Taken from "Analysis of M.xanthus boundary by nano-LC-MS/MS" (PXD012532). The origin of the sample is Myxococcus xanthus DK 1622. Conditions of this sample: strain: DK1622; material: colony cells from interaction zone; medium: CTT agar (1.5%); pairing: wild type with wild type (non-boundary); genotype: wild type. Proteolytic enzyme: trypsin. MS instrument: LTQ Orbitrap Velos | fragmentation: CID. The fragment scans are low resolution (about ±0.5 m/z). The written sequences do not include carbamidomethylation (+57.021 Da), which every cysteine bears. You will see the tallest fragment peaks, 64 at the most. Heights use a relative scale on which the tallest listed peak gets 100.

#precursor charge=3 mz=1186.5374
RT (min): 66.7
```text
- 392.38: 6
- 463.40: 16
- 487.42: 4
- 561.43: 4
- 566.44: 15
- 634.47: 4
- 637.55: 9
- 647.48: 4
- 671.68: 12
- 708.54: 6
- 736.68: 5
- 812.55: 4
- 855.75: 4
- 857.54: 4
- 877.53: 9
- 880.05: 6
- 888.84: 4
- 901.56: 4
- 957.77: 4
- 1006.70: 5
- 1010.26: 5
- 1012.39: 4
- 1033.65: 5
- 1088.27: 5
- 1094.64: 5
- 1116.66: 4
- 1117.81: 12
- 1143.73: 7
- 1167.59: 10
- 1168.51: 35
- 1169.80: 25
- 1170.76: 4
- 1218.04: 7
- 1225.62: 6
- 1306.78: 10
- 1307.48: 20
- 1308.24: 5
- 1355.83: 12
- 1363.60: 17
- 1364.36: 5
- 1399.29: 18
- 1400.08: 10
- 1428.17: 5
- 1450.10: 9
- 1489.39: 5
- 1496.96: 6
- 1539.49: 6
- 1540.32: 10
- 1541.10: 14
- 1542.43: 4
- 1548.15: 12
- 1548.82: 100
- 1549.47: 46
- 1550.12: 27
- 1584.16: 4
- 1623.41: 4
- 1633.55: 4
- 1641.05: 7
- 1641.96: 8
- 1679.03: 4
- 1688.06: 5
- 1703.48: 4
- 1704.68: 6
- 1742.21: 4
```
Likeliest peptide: YNNAPTTALYDCRPYAGGNNEVCTFAAPQHGK (probable)
PTMs: only the fixed ones
Elemental formula: C153H225N45O50S2
Explained intensity: 20%
Cleavages seen: 11 of 31
Neutral mass: 3556.590 Da
Interpreted peaks: y5 at 566.44, y6 at 637.55, y7 at 708.54, y8 at 855.75, y10 at 1116.66, y21(2+) at 1167.59, y23(2+) at 1306.78, y24(2+) at 1363.60, y28(2+) at 1548.15, y29(2+) at 1584.16, y30(2+) at 1641.05, b3 at 392.38, b4 at 463.40, b27(2+) at 1496.96, y28-H2O(2+) at 1539.49